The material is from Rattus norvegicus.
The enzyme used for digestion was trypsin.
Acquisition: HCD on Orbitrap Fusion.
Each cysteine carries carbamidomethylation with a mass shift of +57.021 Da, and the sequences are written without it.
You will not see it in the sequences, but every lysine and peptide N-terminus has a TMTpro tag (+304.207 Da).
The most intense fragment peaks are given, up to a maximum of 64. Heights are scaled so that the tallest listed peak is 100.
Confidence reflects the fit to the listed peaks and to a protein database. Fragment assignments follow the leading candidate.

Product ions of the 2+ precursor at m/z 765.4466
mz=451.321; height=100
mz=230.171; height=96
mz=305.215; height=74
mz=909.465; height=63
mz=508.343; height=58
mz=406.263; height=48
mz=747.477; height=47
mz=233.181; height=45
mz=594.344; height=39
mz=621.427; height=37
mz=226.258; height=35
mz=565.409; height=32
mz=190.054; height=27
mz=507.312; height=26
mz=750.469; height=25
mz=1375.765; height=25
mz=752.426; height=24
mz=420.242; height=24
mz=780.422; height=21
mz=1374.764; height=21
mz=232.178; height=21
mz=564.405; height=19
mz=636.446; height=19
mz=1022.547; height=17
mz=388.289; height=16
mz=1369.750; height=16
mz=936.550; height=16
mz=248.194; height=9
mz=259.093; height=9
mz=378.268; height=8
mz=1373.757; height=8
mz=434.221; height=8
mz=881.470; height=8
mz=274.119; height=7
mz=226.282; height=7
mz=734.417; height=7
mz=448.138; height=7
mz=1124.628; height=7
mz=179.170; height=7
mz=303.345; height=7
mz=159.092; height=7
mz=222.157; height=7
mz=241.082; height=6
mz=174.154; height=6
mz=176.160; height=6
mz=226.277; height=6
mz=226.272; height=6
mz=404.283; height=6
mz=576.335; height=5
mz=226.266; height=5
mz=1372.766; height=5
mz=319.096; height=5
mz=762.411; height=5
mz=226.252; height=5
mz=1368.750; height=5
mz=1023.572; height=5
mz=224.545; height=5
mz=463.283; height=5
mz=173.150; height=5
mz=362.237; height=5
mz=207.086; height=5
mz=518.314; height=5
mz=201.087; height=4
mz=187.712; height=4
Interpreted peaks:
y1 +K: 451.321
y2 +G: 508.343
y3 +L: 621.427
y4 +E: 750.469
y5 +W: 936.550
y6 +S: 1023.572
y7 +T: 1124.628
b1 +T: 406.263
b2 +T: 507.312
b3 +S: 594.344
b4 +W: 780.422
b5 +E: 909.465
b6 +L: 1022.547
b3-H2O: 576.335
b4-H2O: 762.411
a1: 378.268
a4: 752.426
a5: 881.470
imm(W): 159.092
tag ion: 305.215
Candidates:
1. TTSWELGK: almost certain, 99%
Mods: only the fixed ones | Formula: C57[13C]14H114N12[15N]4O20 | Calculated mass: 1528.8746 Da | Mass error: +2.6 ppm | Share of listed intensity explained: 49% | Bond coverage: 7 of 7 | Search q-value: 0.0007 | From protein: Alanyl-tRNA editing protein Aarsd1 (Aarsd1, Q5XI97) | Protein's organism: Rattus norvegicus | Precursor neutral mass: 1528.879 Da | Residues whose order the peaks leave open: none